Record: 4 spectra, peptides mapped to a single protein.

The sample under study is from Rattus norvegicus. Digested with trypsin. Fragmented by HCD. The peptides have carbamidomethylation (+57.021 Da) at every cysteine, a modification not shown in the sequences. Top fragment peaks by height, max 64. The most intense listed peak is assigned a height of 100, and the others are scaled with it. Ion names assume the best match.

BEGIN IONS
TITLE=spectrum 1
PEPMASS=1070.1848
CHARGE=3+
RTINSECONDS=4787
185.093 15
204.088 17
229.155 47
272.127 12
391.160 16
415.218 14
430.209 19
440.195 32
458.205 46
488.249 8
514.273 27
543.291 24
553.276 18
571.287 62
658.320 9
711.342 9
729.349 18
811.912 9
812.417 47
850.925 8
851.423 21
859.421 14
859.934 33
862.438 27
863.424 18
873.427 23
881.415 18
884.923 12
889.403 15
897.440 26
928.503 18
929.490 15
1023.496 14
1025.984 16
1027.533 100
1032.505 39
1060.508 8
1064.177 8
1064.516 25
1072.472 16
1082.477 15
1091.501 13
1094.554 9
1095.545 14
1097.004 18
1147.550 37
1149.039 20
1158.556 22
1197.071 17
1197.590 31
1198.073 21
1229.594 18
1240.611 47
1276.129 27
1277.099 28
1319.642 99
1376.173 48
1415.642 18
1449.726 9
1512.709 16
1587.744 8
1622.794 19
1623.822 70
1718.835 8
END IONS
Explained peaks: 185.093 b(2); 272.127 b(3); 430.209 a(4); 440.195 b(4)-H2O; 458.205 b(4); 514.273 y(9)++; 543.291 a(5); 553.276 b(5)-H2O; 571.287 b(5); 658.320 b(6); 711.342 b(7)-H2O; 729.349 b(7); 897.440 b(17)++; 1023.496 y(19)-H2O++; 1025.984 b(20)++; 1027.533 y(9); 1032.505 y(19)++; 1064.177 precursor-H2O+++; 1064.516 precursor-NH3+++; 1091.501 b(21)++; 1097.004 y(20)++; 1147.550 y(21)++; 1158.556 y(10); 1197.071 y(22)++; 1229.594 y(11); 1240.611 y(23)++; 1276.129 y(24)++; 1319.642 y(25)++; 1376.173 y(26)++; 1512.709 y(28)++; 1587.744 y(15)
Peptide: SPSWISASVTEPLEHTAGEAMPPVEEVTEK (confidence 99%)

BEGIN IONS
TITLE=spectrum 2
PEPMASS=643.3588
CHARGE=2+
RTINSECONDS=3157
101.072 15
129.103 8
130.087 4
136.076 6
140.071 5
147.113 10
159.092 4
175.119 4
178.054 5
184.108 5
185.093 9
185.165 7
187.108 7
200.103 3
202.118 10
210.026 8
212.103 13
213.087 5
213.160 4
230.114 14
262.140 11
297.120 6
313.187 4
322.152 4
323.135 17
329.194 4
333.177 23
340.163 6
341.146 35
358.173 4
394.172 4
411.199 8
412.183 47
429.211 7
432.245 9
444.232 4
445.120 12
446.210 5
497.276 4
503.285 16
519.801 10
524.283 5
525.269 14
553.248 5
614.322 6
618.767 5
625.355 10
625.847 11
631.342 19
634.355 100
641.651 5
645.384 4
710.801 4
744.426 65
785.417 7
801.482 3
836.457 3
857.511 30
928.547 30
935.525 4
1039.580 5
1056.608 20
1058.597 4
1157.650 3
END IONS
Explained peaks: 101.072 a(1); 129.103 y(1)-H2O; 130.087 y(1)-NH3; 147.113 y(1); 200.103 int QA; 202.118 a(2); 212.103 b(2)-H2O; 213.087 b(2)-NH3; 230.114 b(2); 262.140 y(2); 313.187 int QAI; 333.177 y(3); 340.163 b(3)-H2O; 341.146 b(3)-NH3; 358.173 b(3); 411.199 b(4)-H2O; 412.183 b(4)-NH3; 429.211 b(4); 432.245 y(4); 503.285 y(5); 519.801 y(10)-H2O++; 524.283 b(5)-H2O; 525.269 b(5)-NH3; 631.342 y(6); 634.355 precursor-H2O++; 744.426 y(7); 836.457 b(8)-H2O; 857.511 y(8); 928.547 y(9); 935.525 b(9)-H2O; 1039.580 y(10)-NH3; 1056.608 y(10); 1157.650 y(11)
Peptide: QTQAILQAVADK (confidence 99%)

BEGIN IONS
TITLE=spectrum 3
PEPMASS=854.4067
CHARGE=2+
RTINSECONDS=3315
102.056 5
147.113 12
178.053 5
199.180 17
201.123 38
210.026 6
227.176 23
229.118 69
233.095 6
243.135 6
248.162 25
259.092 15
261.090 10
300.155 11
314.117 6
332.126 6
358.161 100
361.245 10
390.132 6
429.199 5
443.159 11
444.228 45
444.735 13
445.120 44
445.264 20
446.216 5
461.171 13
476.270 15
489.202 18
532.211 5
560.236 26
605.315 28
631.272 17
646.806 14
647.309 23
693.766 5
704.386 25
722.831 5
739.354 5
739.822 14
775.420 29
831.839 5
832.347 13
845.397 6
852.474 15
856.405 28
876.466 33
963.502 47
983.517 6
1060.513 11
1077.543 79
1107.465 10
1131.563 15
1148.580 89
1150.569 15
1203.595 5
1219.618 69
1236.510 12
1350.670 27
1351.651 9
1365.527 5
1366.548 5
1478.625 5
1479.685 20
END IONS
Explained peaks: 102.056 immonium E; 147.113 y(1); 201.123 a(2); 229.118 b(2); 233.095 int EM-CO; 248.162 y(2); 259.092 int EE; 261.090 int EM; 300.155 int AVE; 314.117 int EMA-H2O; 332.126 int EMA; 358.161 b(3); 361.245 y(3); 390.132 int EEM; 461.171 int EEMA; 476.270 y(4); 489.202 b(4); 560.236 b(5); 605.315 y(5); 631.272 b(6); 704.386 y(6); 775.420 y(7); 832.347 b(8); 845.397 precursor-H2O++; 876.466 y(8); 963.502 y(9); 1060.513 y(10)-NH3; 1077.543 y(10); 1131.563 y(11)-NH3; 1148.580 y(11); 1219.618 y(12); 1350.670 y(13)
Peptide: VEEMAANSTAVEDITK (confidence 99%)

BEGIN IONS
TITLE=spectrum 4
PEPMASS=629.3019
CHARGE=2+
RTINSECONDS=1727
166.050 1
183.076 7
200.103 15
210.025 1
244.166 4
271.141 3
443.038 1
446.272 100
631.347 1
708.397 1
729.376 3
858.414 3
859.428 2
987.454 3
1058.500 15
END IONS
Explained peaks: 183.076 b(2)-NH3; 200.103 b(2); 244.166 y(2); 271.141 b(3); 729.376 y(6); 858.414 y(7); 987.454 y(8); 1058.500 y(9)
Peptide: AQAEEDLQEPK (confidence 99%)

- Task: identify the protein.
  A-kinase anchor protein 12 (Akap12, Q5QD51).